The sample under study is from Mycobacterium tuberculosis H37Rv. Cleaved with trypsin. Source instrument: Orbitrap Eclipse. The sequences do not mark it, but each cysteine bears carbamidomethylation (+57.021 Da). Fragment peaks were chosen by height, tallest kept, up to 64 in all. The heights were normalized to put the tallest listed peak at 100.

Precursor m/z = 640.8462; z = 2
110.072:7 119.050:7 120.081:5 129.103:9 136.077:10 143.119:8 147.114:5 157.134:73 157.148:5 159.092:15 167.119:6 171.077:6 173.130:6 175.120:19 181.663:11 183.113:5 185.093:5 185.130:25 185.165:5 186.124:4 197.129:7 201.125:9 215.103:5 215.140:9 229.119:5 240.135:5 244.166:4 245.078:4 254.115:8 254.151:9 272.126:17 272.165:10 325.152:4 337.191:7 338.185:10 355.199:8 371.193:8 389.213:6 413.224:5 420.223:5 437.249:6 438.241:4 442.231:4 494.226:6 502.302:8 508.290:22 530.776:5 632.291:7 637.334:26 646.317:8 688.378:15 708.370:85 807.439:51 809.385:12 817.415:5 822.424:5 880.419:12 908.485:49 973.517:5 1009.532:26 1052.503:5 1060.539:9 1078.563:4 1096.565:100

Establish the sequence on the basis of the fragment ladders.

Precursor neutral mass is 1279.678 Da (m/z 640.8462, charge state 2+).

y series, C-terminal residue first, counted from water plus a proton (19.018):
y1 175.120: +156.102 = R
y2 338.185: +163.065 = Y
y3 437.249: +99.064 = V
y4 508.290: +71.041 = A
y5 637.334: +129.044 = E
y6 708.370: +71.036 = A
y7 807.439: +99.069 = V
y8 908.485: +101.046 = T
y9 1009.532: +101.047 = T
y10 1096.565: +87.033 = S
Step from the final y ion to the whole peptide (MH+): 184.12 = a mass that would fit A + L/I

b series, N-terminal end first, starting from the mass of a proton (1.007):
b2 185.130: +184.123 = a mass that would fit A + L/I
b3 272.165: +87.035 = S

What the steps support is [184.123]STTVAEAVYR; they leave the rest open.

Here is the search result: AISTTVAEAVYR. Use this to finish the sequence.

184.123 = AI (calculated 184.121)
Calculated mass 1279.677 Da; observed 1279.678 Da.

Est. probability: 99%
Fragment annotation: 136.08 -> immonium Y; 157.13 -> a2; 167.12 -> b2-H2O; 173.13 -> int IS-CO; 175.12 -> y1; 183.11 -> int IS-H2O; 185.13 -> b2; 201.13 -> int IS; 244.17 -> a3; 254.12 -> int AEA-H2O; 254.15 -> b3-H2O; 272.13 -> int AEA; 272.17 -> b3; 338.19 -> y2; 355.20 -> b4-H2O; 371.19 -> int VAEA; 420.22 -> y3-NH3; 437.25 -> y3; 508.29 -> y4; 637.33 -> y5; 708.37 -> y6; 807.44 -> y7; 908.49 -> y8; 1009.53 -> y9; 1078.56 -> y10-H2O; 1096.57 -> y10